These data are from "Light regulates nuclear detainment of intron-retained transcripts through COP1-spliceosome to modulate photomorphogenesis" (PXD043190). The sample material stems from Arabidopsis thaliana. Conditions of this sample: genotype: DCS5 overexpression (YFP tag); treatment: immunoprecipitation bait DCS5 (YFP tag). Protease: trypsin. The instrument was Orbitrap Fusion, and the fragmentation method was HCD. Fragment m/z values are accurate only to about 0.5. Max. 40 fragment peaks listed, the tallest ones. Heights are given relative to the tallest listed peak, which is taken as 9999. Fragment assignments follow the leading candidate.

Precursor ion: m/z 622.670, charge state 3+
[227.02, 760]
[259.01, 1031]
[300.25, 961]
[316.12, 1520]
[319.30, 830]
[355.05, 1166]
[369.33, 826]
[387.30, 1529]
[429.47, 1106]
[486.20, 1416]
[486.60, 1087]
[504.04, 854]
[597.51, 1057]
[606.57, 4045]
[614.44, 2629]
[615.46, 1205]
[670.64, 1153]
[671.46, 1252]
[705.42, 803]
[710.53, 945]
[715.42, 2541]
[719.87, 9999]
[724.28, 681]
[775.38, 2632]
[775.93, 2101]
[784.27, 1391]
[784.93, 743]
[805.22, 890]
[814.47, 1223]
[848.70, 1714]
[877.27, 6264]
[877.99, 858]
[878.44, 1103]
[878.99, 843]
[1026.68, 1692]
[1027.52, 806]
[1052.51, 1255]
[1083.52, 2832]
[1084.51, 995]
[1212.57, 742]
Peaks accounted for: 387.30 is y(3); 486.20 is y(4); 614.44 is y(5); 715.42 is y(6); 814.47 is y(7); 1026.68 is y(9); 1083.52 is y(10); 606.57 is y(11)++; 719.87 is y(13)++; 784.27 is y(14)++; 848.70 is y(15)++; 877.27 is y(16)++; 300.25 is b(3); 1052.51 is b(10); 369.33 is y(3)-H2O; 710.53 is y(13)-H2O++; 597.51 is y(11)-H2O++ or y(5)-NH3; 615.46 is y(5) 13C; 1027.52 is y(9) 13C; 1084.51 is y(10) 13C
Top hit: LGEEPEKGPDVTQVLVR
Certainty: 99%
Mods: none | Calculated monoisotopic mass: 1864.9894 Da | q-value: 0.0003 | Neutral mass: 1864.988 Da | Order not shown by the fragments: P5-E6, P9-D10, L15-R17